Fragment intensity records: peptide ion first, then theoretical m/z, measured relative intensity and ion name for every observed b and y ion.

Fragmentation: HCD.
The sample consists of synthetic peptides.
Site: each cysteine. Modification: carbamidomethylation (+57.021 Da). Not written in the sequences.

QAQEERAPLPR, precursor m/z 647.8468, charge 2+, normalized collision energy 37
175.12 84 = y1 / 200.10 40 = b2
272.17 69 = y2 / 328.16 17 = b3
355.23 65 = y6^2+ / 385.26 5 = y3
407.20 8 = b7^2+ / 419.75 58 = y7^2+
482.31 100 = y4 / 484.27 5 = y8^2+
548.30 6 = y9^2+ / 553.35 83 = y5
583.82 16 = y10^2+ / 709.45 6 = y6
742.35 23 = b6 / 813.38 25 = b7
838.49 6 = y7 / 1023.52 66 = b9
1120.57 25 = b10

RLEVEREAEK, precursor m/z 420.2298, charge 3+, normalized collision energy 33
147.11 47 = y1 / 270.19 12 = b2
316.67 3 = y5^2+ / 347.19 4 = y3
392.23 28 = b6^2+ / 399.24 32 = b3
430.73 4 = y7^2+ / 456.75 72 = b7^2+
476.24 4 = y4 / 492.27 57 = b8^2+
495.25 3 = y8^2+ / 498.30 16 = b4
551.79 3 = y9^2+ / 556.79 100 = b9^2+
627.35 15 = b5 / 761.38 3 = y6
860.45 3 = y7 / 912.49 3 = b7
989.49 3 = y8

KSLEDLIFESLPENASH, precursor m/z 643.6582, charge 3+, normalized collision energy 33
156.08 22 = y1 / 243.11 12 = y2
314.15 6 = y3 / 327.65 51 = y6^2+
384.19 5 = y7^2+ / 428.19 14 = y4
458.26 3 = b4 / 473.77 2 = b8^2+
538.29 2 = b9^2+ / 557.23 9 = y5
573.29 8 = b5 / 654.28 100 = y6
686.37 19 = b6 / 767.37 4 = y7
799.46 44 = b7 / 854.40 7 = y8
946.52 11 = b8 / 983.44 2 = y9
1075.57 5 = b9 / 1130.51 2 = y10
1162.60 7 = b10

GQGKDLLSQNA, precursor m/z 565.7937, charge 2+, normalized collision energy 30
186.09 67 = b2 / 204.10 78 = y2
243.11 17 = b3 / 332.16 9 = y3
356.70 8 = b7^2+ / 371.20 6 = b4
400.22 12 = b8^2+ / 419.19 19 = y4
464.25 11 = b9^2+ / 486.23 17 = b5
521.27 15 = b10^2+ / 599.31 39 = b6
712.40 100 = b7 / 799.43 36 = b8
888.48 6 = y8 / 927.49 42 = b9
945.50 33 = y9

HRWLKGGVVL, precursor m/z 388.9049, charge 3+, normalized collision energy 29
132.10 54 = y1 / 231.17 6 = y2
294.17 10 = b2 / 297.17 4 = b4^2+
361.22 6 = b5^2+ / 389.73 3 = b6^2+
418.24 17 = b7^2+ / 467.77 100 = b8^2+
480.25 3 = b3 / 517.31 26 = b9^2+
593.33 20 = b4 / 721.43 9 = b5
778.45 2 = b6 / 835.47 4 = b7
934.54 5 = b8

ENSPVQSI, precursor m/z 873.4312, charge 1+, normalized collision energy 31
132.10 21 = y1 / 219.13 3 = y2
244.09 14 = b2 / 331.12 29 = b3
347.19 50 = y3 / 428.18 9 = b4
527.25 25 = b5 / 543.31 100 = y5
630.35 34 = y6 / 655.30 13 = b6
742.34 8 = b7

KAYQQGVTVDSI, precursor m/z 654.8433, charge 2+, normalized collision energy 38
132.10 83 = y1 / 200.14 17 = b2
219.13 100 = y2 / 334.16 7 = y3
338.67 13 = b6^2+ / 363.20 15 = b3
438.73 14 = b8^2+ / 491.26 22 = b4
534.28 5 = y5 / 676.34 40 = b6
690.37 12 = y7 / 775.41 52 = b7
876.46 43 = b8 / 975.53 8 = b9
1090.55 20 = b10

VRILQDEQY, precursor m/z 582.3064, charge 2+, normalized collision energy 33
182.08 40 = y1 / 256.18 14 = b2
305.71 4 = b5^2+ / 310.14 7 = y2
363.22 7 = b6^2+ / 369.26 11 = b3
427.74 4 = b7^2+ / 482.34 43 = b4
610.40 64 = b5 / 725.43 100 = b6
854.47 84 = b7 / 982.53 44 = b8

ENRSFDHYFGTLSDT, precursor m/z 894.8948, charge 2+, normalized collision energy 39
120.07 4 = y1 / 235.09 4 = y2
322.12 1 = y3 / 400.19 6 = b3
443.69 68 = b7^2+ / 487.23 3 = b4
525.23 20 = b8^2+ / 598.76 5 = b9^2+
627.27 7 = b10^2+ / 634.29 5 = b5
749.32 100 = b6 / 886.38 36 = b7
1049.44 4 = b8 / 1196.51 1 = b9
1253.53 1 = b10

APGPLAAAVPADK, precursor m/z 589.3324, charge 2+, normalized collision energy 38
147.11 37 = y1 / 169.10 19 = b2
226.12 19 = b3 / 262.14 17 = y2
323.17 3 = b4 / 333.18 11 = y3
430.23 100 = y4 / 436.26 14 = b5
476.78 5 = y10^2+ / 507.29 12 = b6
529.30 8 = y5 / 578.33 12 = b7
600.34 9 = y6 / 649.37 4 = b8
671.37 21 = y7 / 742.41 21 = y8
748.44 3 = b9 / 855.49 6 = y9
952.55 3 = y10 / 1009.57 6 = y11

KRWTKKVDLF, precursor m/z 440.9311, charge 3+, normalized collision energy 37
166.09 100 = y1 / 279.17 3 = y2
285.20 7 = b2 / 350.72 6 = b5^2+
414.76 22 = b6^2+ / 464.30 19 = b7^2+
521.81 32 = b8^2+ / 572.33 13 = b4
578.35 11 = b9^2+ / 621.36 2 = y5
700.43 32 = b5 / 828.52 10 = b6
927.59 4 = b7 / 1042.62 3 = b8